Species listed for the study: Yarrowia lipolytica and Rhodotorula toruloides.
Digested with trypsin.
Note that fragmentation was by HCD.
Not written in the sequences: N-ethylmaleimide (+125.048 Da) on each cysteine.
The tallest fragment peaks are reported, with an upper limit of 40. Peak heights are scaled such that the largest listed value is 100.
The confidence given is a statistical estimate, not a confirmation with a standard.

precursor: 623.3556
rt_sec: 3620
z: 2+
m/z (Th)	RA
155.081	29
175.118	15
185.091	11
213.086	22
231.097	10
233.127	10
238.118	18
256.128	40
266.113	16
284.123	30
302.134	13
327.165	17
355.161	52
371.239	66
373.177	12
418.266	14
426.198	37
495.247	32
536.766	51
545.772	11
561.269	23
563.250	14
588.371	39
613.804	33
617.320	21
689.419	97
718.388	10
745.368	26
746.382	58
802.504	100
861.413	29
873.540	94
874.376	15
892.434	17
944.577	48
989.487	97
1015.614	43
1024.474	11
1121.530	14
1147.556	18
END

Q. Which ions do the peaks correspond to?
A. 418.266 (y4), 588.371 (y6 +GL), 689.419 (y7 +T), 802.504 (y8 +L), 873.540 (y9 +A), 944.577 (y10 +A), 1015.614 (y11 +A), 231.097 (b2 +ET), 302.134 (b3 +A), 213.086 (b2-H2O), 284.123 (b3-H2O), 355.161 (b4-H2O), 426.198 (b5-H2O)

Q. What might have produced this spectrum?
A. ETAAALTGLSLAK (99%)
Looks chimeric with: LRAEFEPYGQITSCK, charge 3, m/z 622.97; its peaks: 563.250 (y4), 746.382 (b6), 861.413 (y7), 1024.474 (y8), 1121.530 (y9)